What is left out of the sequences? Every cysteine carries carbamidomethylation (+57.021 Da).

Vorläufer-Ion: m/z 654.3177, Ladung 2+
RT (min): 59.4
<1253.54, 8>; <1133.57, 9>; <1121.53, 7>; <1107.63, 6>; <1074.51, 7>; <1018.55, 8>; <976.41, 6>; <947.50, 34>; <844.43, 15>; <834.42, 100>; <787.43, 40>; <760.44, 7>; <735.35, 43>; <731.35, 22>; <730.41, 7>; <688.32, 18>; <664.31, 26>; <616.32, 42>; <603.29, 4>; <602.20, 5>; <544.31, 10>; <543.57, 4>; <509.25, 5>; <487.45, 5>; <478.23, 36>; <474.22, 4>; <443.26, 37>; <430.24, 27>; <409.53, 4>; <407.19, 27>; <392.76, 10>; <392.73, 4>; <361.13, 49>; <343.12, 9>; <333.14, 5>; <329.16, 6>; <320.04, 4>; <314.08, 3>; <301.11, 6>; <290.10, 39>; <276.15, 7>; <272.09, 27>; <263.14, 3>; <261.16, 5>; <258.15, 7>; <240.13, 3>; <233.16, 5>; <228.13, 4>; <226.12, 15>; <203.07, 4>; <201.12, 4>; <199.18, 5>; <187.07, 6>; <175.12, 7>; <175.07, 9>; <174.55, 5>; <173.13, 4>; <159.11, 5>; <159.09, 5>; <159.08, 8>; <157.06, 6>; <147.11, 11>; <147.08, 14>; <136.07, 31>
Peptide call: SSDAIVAWAMEK (confidence 0.99)
Mods: none
Chemical formula: C57H90N14O19S
Error: -1.4 ppm
Protein's organism: Schistosoma mansoni
Observed mass: 1306.621 Da
Stretches of unproven order: none
Identified fragments: 147.08 -> a2, 147.11 -> y1, 157.06 -> b2-H2O, 159.08 -> internal DA-CO, 159.09 -> imm(W), 175.07 -> b2, 187.07 -> internal DA, 203.07 -> internal SD, 258.15 -> y2-H2O, 272.09 -> b3-H2O, 276.15 -> y2, 290.10 -> b3, 329.16 -> internal AWA, 333.14 -> a4, 343.12 -> b4-H2O, 361.13 -> b4, 407.19 -> y3, 474.22 -> b5, 478.23 -> y4, 664.31 -> y5, 735.35 -> y6, 834.42 -> y7, 947.50 -> y8, 1018.55 -> y9

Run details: Source organism: Schistosoma mansoni. Experimental condition: material: esophageal fragment of adult worm; time: adult, 45 days after mouse infection. Proteins were cut into peptides with trypsin. Instrument | Q Exactive HF.